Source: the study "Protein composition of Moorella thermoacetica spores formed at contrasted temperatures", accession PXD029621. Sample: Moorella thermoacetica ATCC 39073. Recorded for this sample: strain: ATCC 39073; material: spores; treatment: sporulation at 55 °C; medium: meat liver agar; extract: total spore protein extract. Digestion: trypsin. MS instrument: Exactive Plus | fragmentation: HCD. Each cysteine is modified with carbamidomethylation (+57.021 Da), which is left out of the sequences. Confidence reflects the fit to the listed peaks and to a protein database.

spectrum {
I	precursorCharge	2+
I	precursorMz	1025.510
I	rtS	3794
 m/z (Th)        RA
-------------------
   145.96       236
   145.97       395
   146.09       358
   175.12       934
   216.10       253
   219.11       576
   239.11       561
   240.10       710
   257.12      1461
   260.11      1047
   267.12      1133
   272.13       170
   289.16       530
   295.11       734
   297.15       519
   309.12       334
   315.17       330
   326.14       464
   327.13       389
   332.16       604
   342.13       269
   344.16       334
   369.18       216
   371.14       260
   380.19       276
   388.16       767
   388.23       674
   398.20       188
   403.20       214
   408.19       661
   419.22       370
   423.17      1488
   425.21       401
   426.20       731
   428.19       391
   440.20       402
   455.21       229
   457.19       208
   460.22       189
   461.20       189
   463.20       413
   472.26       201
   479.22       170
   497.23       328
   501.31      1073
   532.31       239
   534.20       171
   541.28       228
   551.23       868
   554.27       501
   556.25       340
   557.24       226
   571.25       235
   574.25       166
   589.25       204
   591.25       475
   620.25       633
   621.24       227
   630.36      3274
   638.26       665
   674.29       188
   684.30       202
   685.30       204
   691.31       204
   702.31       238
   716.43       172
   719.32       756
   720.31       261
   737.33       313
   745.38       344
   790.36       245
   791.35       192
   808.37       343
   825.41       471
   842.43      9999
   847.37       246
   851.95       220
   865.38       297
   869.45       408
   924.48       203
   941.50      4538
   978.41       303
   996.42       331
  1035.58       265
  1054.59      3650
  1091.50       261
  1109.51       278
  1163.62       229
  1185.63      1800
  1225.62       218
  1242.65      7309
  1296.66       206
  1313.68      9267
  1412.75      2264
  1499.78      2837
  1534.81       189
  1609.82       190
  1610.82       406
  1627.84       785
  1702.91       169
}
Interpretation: YMQQSVAGMIVPDEIVNR (firm, 99%)
Calculated monoisotopic mass: 2049.0023 Da
Explained intensity: 81%
Cleavages seen: 16 of 17
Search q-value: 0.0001
Observed mass: 2049.005 Da
Fragment annotation:
842.43,y7
1313.68,y12
1242.65,y11
941.50,y8
1054.59,y9
630.36,y5
1499.78,y14
1412.75,y13
1185.63,y10
423.17,b3
257.12,QQ internal
267.12,a2
501.31,y4
260.11,MQ internal
175.12,y1
551.23,b4
1627.84,y15
388.16,MQQ internal
719.32,b6-H2O
295.11,b2
388.23,y3
638.26,b5
620.25,b5-H2O
289.16,y2
297.15,QSV-H2O internal
825.41,y7-NH3
326.14,QQS-H2O internal
869.45,y16-H2O++
1610.82,y15-NH3
745.38,y6
808.37,b7
344.16,QQS internal
996.42,b9
315.17,QSV internal
737.33,b6
865.38,b8
1109.51,b10
342.13,PDE internal
720.31,b6-NH3
1091.50,b10-H2O
216.10,QS internal
847.37,b8-H2O
790.36,b7-H2O
455.21,PDEI internal
1225.62,y11-NH3
1296.66,y12-NH3
924.48,y8-NH3
1609.82,y15-H2O
534.20,b4-NH3
272.13,y2-NH3